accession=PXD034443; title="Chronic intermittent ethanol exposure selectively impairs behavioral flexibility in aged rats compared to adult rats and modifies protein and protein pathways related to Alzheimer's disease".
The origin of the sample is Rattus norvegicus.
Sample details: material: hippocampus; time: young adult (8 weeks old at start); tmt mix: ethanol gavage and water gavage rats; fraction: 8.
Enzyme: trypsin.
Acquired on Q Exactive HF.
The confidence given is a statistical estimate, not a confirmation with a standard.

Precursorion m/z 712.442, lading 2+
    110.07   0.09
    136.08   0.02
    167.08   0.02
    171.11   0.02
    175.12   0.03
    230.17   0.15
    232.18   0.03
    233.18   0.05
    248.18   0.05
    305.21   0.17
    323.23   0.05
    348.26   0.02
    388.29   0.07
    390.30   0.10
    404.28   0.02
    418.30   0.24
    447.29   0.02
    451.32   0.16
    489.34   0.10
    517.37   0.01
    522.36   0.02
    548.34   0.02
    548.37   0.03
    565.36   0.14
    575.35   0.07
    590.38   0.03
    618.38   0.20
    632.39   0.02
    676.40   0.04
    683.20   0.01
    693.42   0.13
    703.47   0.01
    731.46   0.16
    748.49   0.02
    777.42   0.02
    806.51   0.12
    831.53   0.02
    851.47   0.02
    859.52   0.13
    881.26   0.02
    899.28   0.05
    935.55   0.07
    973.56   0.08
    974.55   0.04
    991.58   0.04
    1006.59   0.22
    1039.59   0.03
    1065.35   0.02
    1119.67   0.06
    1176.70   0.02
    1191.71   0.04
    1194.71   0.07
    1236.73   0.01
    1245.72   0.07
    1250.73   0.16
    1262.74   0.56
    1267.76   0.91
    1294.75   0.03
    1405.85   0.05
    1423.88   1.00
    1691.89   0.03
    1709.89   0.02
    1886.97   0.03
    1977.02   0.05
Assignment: [TMTpro]-IAELQNK[TMTpro] (confidence 99%)
Intensity explained: 50%
Bond coverage: 6 of 6
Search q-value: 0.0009
Measured neutral mass: 1422.869 Da
Stretches of unproven order: none
Ion assignments:
    110.07   0.09 [?]
    136.08   0.02 [?]
    167.08   0.02 [?]
    171.11   0.02 [?]
    175.12   0.03 [?]
    230.17   0.15 [?]
    232.18   0.03 [?]
    233.18   0.05 [?]
    248.18   0.05 [?]
    305.21   0.17 [intact tag]
    323.23   0.05 [?]
    348.26   0.02 [?]
    388.29   0.07 [?]
    390.30   0.10 [a1]
    404.28   0.02 [?]
    418.30   0.24 [b1]
    447.29   0.02 [?]
    451.32   0.16 [y1]
    489.34   0.10 [b2]
    517.37   0.01 [?]
    522.36   0.02 [?]
    548.34   0.02 [y2-NH3]
    548.37   0.03 [?]
    565.36   0.14 [y2]
    575.35   0.07 [?]
    590.38   0.03 [a3]
    618.38   0.20 [b3]
    632.39   0.02 [?]
    676.40   0.04 [y3-NH3]
    683.20   0.01 [?]
    693.42   0.13 [y3]
    703.47   0.01 [a4]
    731.46   0.16 [b4]
    748.49   0.02 [?]
    777.42   0.02 [?]
    806.51   0.12 [y4]
    831.53   0.02 [a5]
    851.47   0.02 [?]
    859.52   0.13 [b5]
    881.26   0.02 [?]
    899.28   0.05 [?]
    935.55   0.07 [y5]
    973.56   0.08 [b6]
    974.55   0.04 [?]
    991.58   0.04 [?]
    1006.59   0.22 [y6]
    1039.59   0.03 [?]
    1065.35   0.02 [?]
    1119.67   0.06 [?]
    1176.70   0.02 [?]
    1191.71   0.04 [?]
    1194.71   0.07 [?]
    1236.73   0.01 [?]
    1245.72   0.07 [?]
    1250.73   0.16 [?]
    1262.74   0.56 [?]
    1267.76   0.91 [?]
    1294.75   0.03 [?]
    1405.85   0.05 [?]
    1423.88   1.00 [prec]
    1691.89   0.03 [?]
    1709.89   0.02 [?]
    1886.97   0.03 [?]
    1977.02   0.05 [?]